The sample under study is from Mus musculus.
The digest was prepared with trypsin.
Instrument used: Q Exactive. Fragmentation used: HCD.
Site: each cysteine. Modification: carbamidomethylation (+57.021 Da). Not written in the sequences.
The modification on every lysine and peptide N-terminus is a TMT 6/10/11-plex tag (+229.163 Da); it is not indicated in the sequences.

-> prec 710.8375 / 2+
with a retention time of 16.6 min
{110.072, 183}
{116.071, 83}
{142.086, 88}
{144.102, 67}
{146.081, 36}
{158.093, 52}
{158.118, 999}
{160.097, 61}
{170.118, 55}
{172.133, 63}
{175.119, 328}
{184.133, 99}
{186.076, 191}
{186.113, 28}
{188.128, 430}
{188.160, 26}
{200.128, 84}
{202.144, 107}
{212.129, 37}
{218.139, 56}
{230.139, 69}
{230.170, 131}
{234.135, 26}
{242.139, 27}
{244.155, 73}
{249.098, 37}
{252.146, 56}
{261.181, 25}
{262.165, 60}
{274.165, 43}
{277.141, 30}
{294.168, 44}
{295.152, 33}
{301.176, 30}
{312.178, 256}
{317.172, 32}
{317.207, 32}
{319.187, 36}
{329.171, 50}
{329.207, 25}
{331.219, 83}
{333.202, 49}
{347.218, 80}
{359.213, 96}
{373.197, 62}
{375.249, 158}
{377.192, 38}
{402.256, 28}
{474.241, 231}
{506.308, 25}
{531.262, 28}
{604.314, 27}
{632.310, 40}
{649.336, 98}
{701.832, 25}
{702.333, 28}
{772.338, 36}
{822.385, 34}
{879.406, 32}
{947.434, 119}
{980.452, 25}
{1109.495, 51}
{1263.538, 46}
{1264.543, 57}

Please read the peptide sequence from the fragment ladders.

From precursor m/z 710.8375 and charge 2+, the neutral mass comes to 1419.660 Da.

y-ion series, C-terminus onward, starting at 19.018 (water plus a proton):
y1 175.119: +156.101 = R
y2 312.178: +137.059 = H
y? 947.434: +635.256 = residues left unassigned
MH+ - last y ion: 473.23 = possibly D + E, or M(+15.99) + P, after taking off the terminal +229.16 (order not shown)

b fragments, read from the N-terminus, starting with one proton (1.007):
b1 359.213: +358.206 = E with the terminal +229.16
b2 474.241: +115.028 = D
b3 531.262: +57.021 = G
b4 632.310: +101.048 = T
b5 822.385: +190.075 = W(+3.99)
b6 879.406: +57.021 = G
b7 980.452: +101.046 = T
b8 1109.495: +129.043 = E
From the end of the b ladder to the whole peptide (MH+, less water): 293.16 = possibly H + R (order not shown)

Matched peptide: EDGTW(kyn)GTEHR. Calculated mass: 1419.658 Da.

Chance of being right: 90%
Fragment ions: 175.119 (y(1)) | 312.178 (y(2)) | 947.434 (y(8)) | 359.213 (b(1)) | 474.241 (b(2)) | 531.262 (b(3)) | 632.310 (b(4)) | 822.385 (b(5)) | 879.406 (b(6)) | 980.452 (b(7)) | 1109.495 (b(8)) | 158.093 (y(1)-NH3) | 294.168 (y(2)-H2O) | 295.152 (y(2)-NH3) | 772.338 (y(6)-NH3) | 331.219 (a(1)) | 604.314 (a(4)) | 701.832 (parent-H2O²⁺) | 110.072 (imm H) | 230.170 (tag ion) | 702.333 (parent-H2O²⁺+i)